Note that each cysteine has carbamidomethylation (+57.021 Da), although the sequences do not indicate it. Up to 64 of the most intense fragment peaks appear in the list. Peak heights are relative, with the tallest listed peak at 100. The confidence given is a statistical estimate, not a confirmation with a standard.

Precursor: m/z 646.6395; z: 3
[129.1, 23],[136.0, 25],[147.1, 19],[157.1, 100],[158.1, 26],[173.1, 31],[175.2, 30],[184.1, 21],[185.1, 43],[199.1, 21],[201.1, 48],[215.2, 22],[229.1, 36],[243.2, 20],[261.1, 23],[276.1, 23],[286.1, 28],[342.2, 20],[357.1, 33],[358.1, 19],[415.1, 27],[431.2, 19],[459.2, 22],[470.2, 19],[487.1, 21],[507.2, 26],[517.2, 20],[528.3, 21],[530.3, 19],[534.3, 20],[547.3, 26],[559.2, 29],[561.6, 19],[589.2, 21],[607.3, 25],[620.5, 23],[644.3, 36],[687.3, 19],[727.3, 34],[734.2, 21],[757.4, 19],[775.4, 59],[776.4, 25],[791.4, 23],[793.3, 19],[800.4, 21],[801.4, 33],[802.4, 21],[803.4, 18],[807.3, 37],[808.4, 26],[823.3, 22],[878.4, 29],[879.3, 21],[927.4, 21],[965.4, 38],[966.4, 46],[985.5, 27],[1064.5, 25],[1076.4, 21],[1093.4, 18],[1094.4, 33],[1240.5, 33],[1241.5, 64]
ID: ALGDIEVFQSAYHEACK (99%)
PTMs: only the fixed ones; Formula: C85H128N22O28S; Theoretical neutral mass: 1936.8989 Da; Backbone bonds with an ion: 11 of 16; Protein match: protein O-GlcNAc transferase (Tery_4945, Q10V65); Precursor neutral mass: 1936.897 Da; Stretches of unproven order: A1-L2, G3-D4, E6-V7, E14-C16
Ion assignments: {"y1 +K": 147.1, "y4 +EAC": 507.2, "y5 +H": 644.3, "y6 +Y": 807.3, "y7 +A": 878.4, "y8 +S": 965.4, "y9 +Q": 1093.4, "y9(2+)": 547.3, "y10 +F": 1240.5, "y13(2+) +IEV": 791.4, "b2 +AL": 185.1, "b4 +GD": 357.1, "b5 +I": 470.2, "b9(2+)": 487.1, "y1-H2O": 129.1, "y9-NH3": 1076.4, "a2": 157.1, "Y immonium": 136.0}

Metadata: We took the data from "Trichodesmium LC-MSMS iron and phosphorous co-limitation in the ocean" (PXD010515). The origin of the sample is Trichodesmium erythraeum IMS101. The sample: strain: IMS101. Peptides were produced with trypsin as the protease. Source instrument: Orbitrap Fusion. Low-resolution MS/MS; allow 0.5 m/z on fragment masses.